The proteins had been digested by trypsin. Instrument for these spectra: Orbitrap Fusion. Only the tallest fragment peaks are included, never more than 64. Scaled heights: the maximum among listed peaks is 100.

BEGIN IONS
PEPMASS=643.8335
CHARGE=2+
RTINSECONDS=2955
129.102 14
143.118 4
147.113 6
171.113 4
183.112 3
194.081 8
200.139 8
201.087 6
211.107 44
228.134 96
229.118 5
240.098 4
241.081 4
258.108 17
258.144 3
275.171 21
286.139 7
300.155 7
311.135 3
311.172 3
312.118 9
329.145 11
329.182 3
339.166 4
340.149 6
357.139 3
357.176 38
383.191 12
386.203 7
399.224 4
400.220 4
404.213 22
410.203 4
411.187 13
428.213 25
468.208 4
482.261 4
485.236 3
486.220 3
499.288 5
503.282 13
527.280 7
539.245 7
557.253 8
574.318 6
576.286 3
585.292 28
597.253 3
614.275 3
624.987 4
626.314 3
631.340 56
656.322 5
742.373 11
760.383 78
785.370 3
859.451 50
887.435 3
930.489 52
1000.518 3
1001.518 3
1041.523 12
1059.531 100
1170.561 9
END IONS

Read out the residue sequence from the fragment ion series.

A neutral mass of 1285.652 Da follows from the precursor at m/z 643.8335 with charge 2+.

y ions read from the C-terminal end; the starting point is water plus a proton (19.018):
y1 147.113: +128.095 = K
y ion 275.171: +128.058 = a gap consistent with Q, or A + G
y ion 404.213: +129.042 = E
y ion 503.282: +99.069 = V
y ion 574.318: +71.036 = A
y ion 631.340: +57.022 = G
y ion 760.383: +129.043 = E
y ion 859.451: +99.068 = V
y ion 930.489: +71.038 = A
y ion 1059.531: +129.042 = E
Taking the last y ion from MH+ leaves 227.13 = a gap consistent with A + R, or L/I + N, or Q + V

The b ions, taken from the N-terminus, build up from a proton (1.007):
b2 228.134: +227.127 = a gap consistent with A + R, or L/I + N, or Q + V
b3 357.176: +129.042 = E
b4 428.213: +71.037 = A
b5 527.280: +99.067 = V
b6 656.322: +129.042 = E

So far the sequence reads [gap 227.127]EAVEGAVE[gap 128.058]K, with masses in place of the unread parts.

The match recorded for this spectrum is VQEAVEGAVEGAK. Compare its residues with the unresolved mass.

227.127 Da is VQ, whose residues add up to 227.127.
128.058 Da is GA, whose residues add up to 128.059.
Total: 1285.651 Da calculated, 1285.652 Da from the precursor.

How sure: secure
Ion assignments: y11 (1059.53), b2 (228.13), y8 (760.38), y7 (631.34), y10 (930.49), y9 (859.45), b2-NH3 (211.11), b3 (357.18), y12-H2O^2 (585.29), b4 (428.21), y4 (404.21), y3 (275.17), int(QE) (258.11), y1-H2O (129.10), y5 (503.28), b4-NH3 (411.19), y11-H2O (1041.52), int(QEA) (329.15), y8-H2O (742.37), y12-NH3 (1170.56), a2 (200.14), int(VEG) (286.14), int(EAV) (300.16), b5 (527.28), y4-H2O (386.20), y1 (147.11), int(EA) (201.09), b3-NH3 (340.15), y6 (574.32), int(VE) (229.12), a5 (499.29), b6 (656.32), b4-H2O (410.20), int(AV-CO) (143.12), b3-H2O (339.17), int(QE-H2O) (240.10), int(AV) (171.11), a4 (400.22), y3-NH3 (258.14), a3 (329.18), int(QEA-H2O) (311.14)